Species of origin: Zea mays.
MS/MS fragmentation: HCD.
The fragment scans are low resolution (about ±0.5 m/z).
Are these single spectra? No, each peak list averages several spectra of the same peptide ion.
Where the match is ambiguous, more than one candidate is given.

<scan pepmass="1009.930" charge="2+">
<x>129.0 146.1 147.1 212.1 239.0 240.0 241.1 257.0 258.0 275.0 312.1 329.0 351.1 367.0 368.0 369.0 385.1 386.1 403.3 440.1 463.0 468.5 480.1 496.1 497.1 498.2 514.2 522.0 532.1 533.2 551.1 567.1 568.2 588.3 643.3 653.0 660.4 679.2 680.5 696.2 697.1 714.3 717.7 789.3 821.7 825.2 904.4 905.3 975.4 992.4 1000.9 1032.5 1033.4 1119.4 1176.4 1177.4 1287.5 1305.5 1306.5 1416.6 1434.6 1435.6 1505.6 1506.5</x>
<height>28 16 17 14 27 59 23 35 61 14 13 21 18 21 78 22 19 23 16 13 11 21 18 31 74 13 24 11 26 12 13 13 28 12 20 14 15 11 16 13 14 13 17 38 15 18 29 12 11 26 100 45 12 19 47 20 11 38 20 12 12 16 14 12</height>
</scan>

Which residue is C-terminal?
K (lysine).

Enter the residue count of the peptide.
Peptide length = 18 residues.

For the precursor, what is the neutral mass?
Multiplying (m/z − 1.00728) by 2 gives a neutral mass of 2017.845 Da.

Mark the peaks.
129.0: y(1)-H2O; 147.1: y(1); 239.0: b(2)-H2O; 240.0: b(2)-NH3; 257.0: b(2); 275.0: y(2); 368.0: b(3)-NH3; 369.0: b(3)-NH3 isotope; 385.1: b(3); 386.1: y(3)-NH3; 403.3: y(3); 496.1: b(4)-H2O; 497.1: b(4)-NH3; 498.2: b(4)-NH3 isotope; 514.2: b(4); 532.1: y(4); 567.1: b(5)-H2O; 568.2: b(5)-NH3; 643.3: y(5)-NH3; 660.4: y(5); 696.2: b(6)-H2O; 714.3: b(6); 717.7: y(13)++; 789.3: y(6); 825.2: b(7)-H2O; 904.4: y(7); 905.3: y(7) isotope; 975.4: y(8); 1000.9: precursor-H2O++; 1032.5: y(9); 1033.4: y(9) isotope; 1119.4: y(10); 1176.4: y(11); 1177.4: y(11) isotope; 1287.5: y(12)-H2O; 1305.5: y(12); 1306.5: y(12) isotope; 1434.6: y(13); 1505.6: y(14); 1506.5: y(14) isotope

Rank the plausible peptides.
QQQEAEEGSGADEQEQQK, 99%